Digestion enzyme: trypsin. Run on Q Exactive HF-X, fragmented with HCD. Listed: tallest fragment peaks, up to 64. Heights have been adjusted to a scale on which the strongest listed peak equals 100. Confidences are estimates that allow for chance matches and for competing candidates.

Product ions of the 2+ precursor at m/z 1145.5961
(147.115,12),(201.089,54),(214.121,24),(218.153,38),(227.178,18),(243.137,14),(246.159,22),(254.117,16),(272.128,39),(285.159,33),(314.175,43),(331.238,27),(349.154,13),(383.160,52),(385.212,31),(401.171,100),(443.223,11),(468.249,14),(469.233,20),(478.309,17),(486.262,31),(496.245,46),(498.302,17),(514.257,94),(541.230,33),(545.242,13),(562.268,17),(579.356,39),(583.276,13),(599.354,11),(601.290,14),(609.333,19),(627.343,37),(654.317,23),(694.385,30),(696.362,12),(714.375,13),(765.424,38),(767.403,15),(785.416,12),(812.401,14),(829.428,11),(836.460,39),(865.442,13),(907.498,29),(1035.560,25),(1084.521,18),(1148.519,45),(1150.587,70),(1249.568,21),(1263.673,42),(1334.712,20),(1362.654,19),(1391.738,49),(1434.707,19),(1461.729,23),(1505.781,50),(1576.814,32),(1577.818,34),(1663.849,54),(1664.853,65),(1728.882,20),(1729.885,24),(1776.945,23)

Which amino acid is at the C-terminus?
Lysine, written K.

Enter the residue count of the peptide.
Residue count: 23.

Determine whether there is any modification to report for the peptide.
No, nothing to report.

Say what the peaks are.
147.12 (y1 +K), 218.15 (y2 +A), 331.24 (y3 +I), 478.31 (y4 +F), 579.36 (y5 +T), 694.39 (y6 +D), 765.42 (y7 +A), 836.46 (y8 +A), 907.50 (y9 +A), 1035.56 (y10 +Q), 1150.59 (y11 +D), 1263.67 (y12 +I), 1334.71 (y13 +A), 1391.74 (y14 +G), 1505.78 (y15 +N), 1576.81 (y16 +A), 1663.85 (y17 +S), 1776.95 (y18 +L), 201.09 (b2 +EA), 272.13 (b3 +A), 401.17 (b4 +E), 514.26 (b5 +I), 627.34 (b6 +L), 714.38 (b7 +S), 785.42 (b8 +A), 254.12 (b3-H2O), 383.16 (b4-H2O), 496.25 (b5-H2O), 609.33 (b6-H2O), 767.40 (b8-H2O), 486.26 (a5), 227.18 (internal IL), 243.14 (internal EI), 314.18 (internal AEI), 385.21 (internal AAEI), 1577.82 (y16 isotope), 1664.85 (y17 isotope)

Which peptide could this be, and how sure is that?
- EAAEILSANGAIDQAAADTFIAK	near certain, 99%
Probably mixed in: VNAYNPGIVLTPM[Oxidation]WDEIDAR [z=2] - 214.12 (b2), 246.16 (y2), 285.16 (b3), 562.27 (b5), 829.43 (b8), 1148.52 (y9), 1249.57 (y10), 1362.65 (y11), 1461.73 (y12), 1728.88 (y15)